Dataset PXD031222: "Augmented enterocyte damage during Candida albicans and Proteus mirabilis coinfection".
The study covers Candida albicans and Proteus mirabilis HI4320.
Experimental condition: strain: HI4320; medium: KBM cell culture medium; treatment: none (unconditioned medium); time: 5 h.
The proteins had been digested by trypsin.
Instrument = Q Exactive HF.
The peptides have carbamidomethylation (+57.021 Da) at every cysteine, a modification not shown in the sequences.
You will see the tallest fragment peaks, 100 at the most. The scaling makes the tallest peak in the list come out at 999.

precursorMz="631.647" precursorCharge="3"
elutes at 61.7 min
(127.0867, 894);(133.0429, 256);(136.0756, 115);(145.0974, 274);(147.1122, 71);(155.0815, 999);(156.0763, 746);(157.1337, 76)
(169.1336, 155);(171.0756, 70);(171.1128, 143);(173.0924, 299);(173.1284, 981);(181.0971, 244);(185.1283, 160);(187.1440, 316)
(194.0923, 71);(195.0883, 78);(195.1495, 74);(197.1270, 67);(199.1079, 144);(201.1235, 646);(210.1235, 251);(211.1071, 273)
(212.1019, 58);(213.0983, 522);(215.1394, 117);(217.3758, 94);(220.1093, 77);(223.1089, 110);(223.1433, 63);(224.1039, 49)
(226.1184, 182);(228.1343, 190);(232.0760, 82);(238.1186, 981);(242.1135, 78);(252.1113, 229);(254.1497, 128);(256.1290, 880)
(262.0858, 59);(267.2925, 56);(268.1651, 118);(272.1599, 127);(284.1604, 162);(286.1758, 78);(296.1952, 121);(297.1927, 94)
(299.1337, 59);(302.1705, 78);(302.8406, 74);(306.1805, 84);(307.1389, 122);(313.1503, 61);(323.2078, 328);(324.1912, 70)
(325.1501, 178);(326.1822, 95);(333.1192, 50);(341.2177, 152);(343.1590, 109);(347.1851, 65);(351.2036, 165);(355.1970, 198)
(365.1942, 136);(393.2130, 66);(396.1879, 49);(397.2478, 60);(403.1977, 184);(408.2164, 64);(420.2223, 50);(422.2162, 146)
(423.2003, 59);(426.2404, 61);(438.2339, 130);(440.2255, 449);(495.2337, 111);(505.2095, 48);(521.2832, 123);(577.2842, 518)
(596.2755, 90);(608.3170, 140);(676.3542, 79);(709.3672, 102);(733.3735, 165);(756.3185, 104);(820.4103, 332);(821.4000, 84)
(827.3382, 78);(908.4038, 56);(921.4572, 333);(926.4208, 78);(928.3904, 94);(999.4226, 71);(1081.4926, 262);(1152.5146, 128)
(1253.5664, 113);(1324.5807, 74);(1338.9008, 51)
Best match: GPTISIATACTSGVHNIGH
Reliability: secure, 99%
Mods: only the fixed ones; Theoretical neutral mass: 1891.9210 Da; Intensity explained: 71%; Bond coverage: 14 of 18; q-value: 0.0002; Protein: 3-oxoacyl-[acyl-carrier-protein] synthase 2 (fabF, B4ETD1); Protein positions: 156-174; Species: Proteus mirabilis; Precursor neutral mass: 1891.919 Da
What each peak is:
- y1, 156.0763
- y2, 213.0983
- y3, 326.1822
- y4, 440.2255
- y5, 577.2842
- y6, 676.3542
- y7, 733.3735
- y8, 820.4103
- y9, 921.4572
- y10, 1081.4926
- y11, 1152.5146
- y12, 1253.5664
- b2, 155.0815
- b3, 256.1290
- y2-H2O, 195.0883
- y4-H2O, 422.2162
- y4-NH3, 423.2003
- y4-NH3^2, 212.1019
- b3-H2O, 238.1186
- b4-H2O, 351.2036
- b5-H2O, 438.2339
- a2, 127.0867
- a3, 228.1343
- int. AT-CO, 145.0974
- int. IA-CO, 157.1337
- int. IG, 171.1128
- int. AT, 173.0924
- int. IS-CO, 173.1284
- int. PT-H2O, 181.0971
- int. IA, 185.1283
- int. TI-CO, 187.1440
- int. TI-H2O, 197.1270
- int. PT, 199.1079
- int. IS, 201.1235
- int. TI, 215.1394
- int. AC, 232.0760
- int. HN, 252.1113
- int. SIA-H2O, 254.1497
- int. CT, 262.0858
- int. IAT-H2O, 268.1651
- int. SIA, 272.1599
- int. TIS-H2O, 284.1604
- int. IAT, 286.1758
- int. TIS, 302.1705
- int. HNI, 365.1942
- imm(C(cam)), 133.0429